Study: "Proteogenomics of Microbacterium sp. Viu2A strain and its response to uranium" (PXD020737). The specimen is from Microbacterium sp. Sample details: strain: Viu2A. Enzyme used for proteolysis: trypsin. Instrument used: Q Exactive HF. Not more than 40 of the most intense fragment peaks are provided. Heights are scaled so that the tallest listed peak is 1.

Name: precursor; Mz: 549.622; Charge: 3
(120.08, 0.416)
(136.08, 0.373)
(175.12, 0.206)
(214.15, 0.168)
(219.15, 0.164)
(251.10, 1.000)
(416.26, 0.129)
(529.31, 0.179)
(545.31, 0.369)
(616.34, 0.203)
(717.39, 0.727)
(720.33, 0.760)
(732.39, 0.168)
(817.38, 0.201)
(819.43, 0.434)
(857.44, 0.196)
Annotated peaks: imm Y (136.08) | y1+ (175.12) | y3+ (416.26) | y4+ (545.31) | y5+ (616.34) | y6+ (717.39) | b6+ (720.33) | b7+ (817.38)
First choice: YLRDGDPLTAEQLR 99%
Modified residues: none
Chemical formula: C71H115N21O24
Calculated monoisotopic mass: 1645.8424 Da
Share of listed intensity explained: 52%
Bond coverage: 7 of 13
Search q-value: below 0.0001
Observed mass: 1645.844 Da
Order not shown by the fragments: Y1-D6, Q12-L13